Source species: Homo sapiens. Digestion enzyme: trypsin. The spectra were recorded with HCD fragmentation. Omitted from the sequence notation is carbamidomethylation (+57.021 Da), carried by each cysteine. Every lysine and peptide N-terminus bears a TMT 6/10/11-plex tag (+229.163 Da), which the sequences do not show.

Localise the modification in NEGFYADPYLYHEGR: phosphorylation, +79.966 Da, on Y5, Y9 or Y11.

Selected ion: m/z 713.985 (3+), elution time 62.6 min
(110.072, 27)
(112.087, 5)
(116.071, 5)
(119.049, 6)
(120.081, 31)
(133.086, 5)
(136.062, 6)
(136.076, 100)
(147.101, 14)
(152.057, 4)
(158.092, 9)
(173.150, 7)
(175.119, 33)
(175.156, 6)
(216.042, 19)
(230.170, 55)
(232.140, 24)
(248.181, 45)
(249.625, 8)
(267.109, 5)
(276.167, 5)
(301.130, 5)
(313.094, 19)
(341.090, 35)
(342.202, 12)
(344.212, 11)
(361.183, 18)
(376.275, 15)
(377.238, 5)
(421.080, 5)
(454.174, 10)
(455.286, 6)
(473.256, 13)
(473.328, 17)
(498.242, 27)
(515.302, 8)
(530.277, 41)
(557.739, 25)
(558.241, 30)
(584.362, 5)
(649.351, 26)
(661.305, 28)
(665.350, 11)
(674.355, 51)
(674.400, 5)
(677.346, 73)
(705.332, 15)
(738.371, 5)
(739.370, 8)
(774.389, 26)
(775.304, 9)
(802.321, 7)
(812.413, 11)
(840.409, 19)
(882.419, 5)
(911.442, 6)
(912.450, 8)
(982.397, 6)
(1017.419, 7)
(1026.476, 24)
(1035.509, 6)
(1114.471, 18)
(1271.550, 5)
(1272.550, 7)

Y9 bears the modification, and the peptide is NEGFYADPY[+79.9663]LYHEGR. Fits Y9, not Y11: y5 at 661.305 and y6 at 774.389. What is seen for y8(2+) at 557.739, b5 at 840.409 and b7 at 1026.476 fits Y9 and does not fit Y5.

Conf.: 0.99
Ions assigned:
immonium Y	136.08
b4	677.35
tag ion	230.17
b3	530.28
int(PY[+79.9663])	341.09
y1	175.12
immonium F	120.08
y8(2+) M+1	558.24
y5	661.31
y4	498.24
immonium H	110.07
y6	774.39
a4	649.35
y8(2+)	557.74
b7	1026.48
y2	232.14
int(PY[+79.9663]-CO)	313.09
immonium Y(ph)	216.04
b5	840.41
y8	1114.47
y3	361.18
b2	473.26
b1	344.21
a5	812.41
int(PY[+79.9663]L)	454.17
y1-NH3	158.09
y4(2+)	249.63
y7	1017.42
b6	911.44
immonium R-NH3	112.09
int(HE)	267.11
int(YH)	301.13